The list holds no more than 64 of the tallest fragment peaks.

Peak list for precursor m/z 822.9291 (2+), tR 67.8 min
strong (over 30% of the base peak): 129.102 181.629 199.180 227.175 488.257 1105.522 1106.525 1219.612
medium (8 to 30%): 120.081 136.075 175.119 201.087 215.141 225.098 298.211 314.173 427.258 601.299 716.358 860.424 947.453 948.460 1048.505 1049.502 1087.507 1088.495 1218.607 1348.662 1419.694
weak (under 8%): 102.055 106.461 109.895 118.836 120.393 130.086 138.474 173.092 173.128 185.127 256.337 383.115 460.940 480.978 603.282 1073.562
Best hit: LLAELGTSGSLDGQQR, probability 99%
Modified residues: none
Error: -2.6 ppm
Explained intensity: 52%
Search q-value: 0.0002
Order not fixed by the main ion series: G9-L11, G13-Q15
Annotated peaks:
y1: 175.119
y4: 488.257
y5: 603.282
y8: 860.424
y9: 947.453
y10: 1048.505
y11: 1105.522
y12: 1218.607
b2: 227.175
b3: 298.211
b4: 427.258
y11-H2O: 1087.507
y11-NH3: 1088.495
y12-NH3^2: 601.299
a2: 199.180
int(AE-CO): 173.092
int(LA): 185.127
int(AE): 201.087
int(LAE): 314.173
imm E: 102.055
y9 iso1: 948.460

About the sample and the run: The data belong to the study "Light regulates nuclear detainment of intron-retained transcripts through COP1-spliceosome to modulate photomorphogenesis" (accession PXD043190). Sampled organism(s): Arabidopsis thaliana. The sample: genotype: DCS2 overexpression (YFP tag); treatment: immunoprecipitation bait DCS2 (YFP tag). Digestion was done with trypsin. Fragmentation by HCD; spectra measured on Orbitrap Fusion.